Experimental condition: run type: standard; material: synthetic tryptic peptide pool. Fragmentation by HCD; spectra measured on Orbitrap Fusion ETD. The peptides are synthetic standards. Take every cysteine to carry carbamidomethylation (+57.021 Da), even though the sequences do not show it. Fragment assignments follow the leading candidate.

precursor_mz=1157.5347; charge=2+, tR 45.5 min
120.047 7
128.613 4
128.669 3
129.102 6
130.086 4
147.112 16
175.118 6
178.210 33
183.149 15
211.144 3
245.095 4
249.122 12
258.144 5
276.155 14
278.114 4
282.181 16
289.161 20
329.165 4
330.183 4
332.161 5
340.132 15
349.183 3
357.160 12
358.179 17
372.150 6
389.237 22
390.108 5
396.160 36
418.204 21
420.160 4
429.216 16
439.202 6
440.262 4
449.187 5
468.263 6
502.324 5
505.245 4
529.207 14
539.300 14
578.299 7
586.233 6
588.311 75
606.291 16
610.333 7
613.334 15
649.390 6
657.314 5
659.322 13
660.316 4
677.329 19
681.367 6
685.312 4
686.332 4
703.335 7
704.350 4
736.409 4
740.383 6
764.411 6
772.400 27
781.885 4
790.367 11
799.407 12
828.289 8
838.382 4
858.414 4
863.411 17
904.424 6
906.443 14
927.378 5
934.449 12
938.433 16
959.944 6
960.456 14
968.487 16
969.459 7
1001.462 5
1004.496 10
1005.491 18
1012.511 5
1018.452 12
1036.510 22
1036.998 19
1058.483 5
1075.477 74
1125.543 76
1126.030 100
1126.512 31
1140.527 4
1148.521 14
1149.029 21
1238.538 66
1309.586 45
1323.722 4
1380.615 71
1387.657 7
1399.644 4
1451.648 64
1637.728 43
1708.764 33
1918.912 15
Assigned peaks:
| m/z | ion |
|---|---|
| 175.118 | y1 +R |
| 289.161 | y2 +N |
| 418.204 | y3 +E |
| 588.311 | y5 +GI |
| 703.335 | y6 +D |
| 790.367 | y7 +S |
| 1018.452 | y9 +NN |
| 1075.477 | y10 +G |
| 1238.538 | y11 +Y |
| 1309.586 | y12 +A |
| 1380.615 | y13 +A |
| 1451.648 | y14 +A |
| 1637.728 | y15 +W |
| 1708.764 | y16 +A |
| 1918.912 | y18 +PI |
| 959.944 | y18++ |
| 249.122 | b2 +TF |
| 396.160 | b3 +M(+15.99) |
| 606.291 | b5 +PI |
| 677.329 | b6 +A |
| 863.411 | b7 +W |
| 934.449 | b8 +A |
| 1005.491 | b9 +A |
| 332.161 | b3-CH4SO |
| 429.216 | b4-CH4SO |
| 613.334 | b6-CH4SO |
| 659.322 | b6-H2O |
| 799.407 | b7-CH4SO |
| 1012.511 | b10-CH4SO |
| 578.299 | a5 |
| 906.443 | a8 |
| 1125.543 | p-CH4SO++ |
| 1148.521 | p-H2O++ |
| 1149.029 | p-NH3++ |
| 183.149 | int(PI-CO) |
| 211.144 | int(PI) |
| 245.095 | int(M(+15.99)P) |
| 282.181 | int(PIA) |
| 329.165 | int(AWA) |
| 358.179 | int(M(+15.99)PI) |
| 468.263 | int(PIAW) |
| 505.245 | int(FM(+15.99)PI) |
| 539.300 | int(PIAWA) |
| 610.333 | int(PIAWAA) |
| 660.316 | b6-H2O 13C |
| 704.350 | y6 13C |
| 1126.030 | p-CH4SO++ 13C |
Hits:
1) TFM(+15.99)PIAWAAAYGNNSDGIENR (prob. 0.99)
Formula: C101H148N28O33S
Precursor mass error: +2.8 ppm
Backbone bonds with an ion: 16 of 20
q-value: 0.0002
Neutral mass: 2313.055 Da
Stretches of unproven order: T1-F2, P4-I5, G17-I18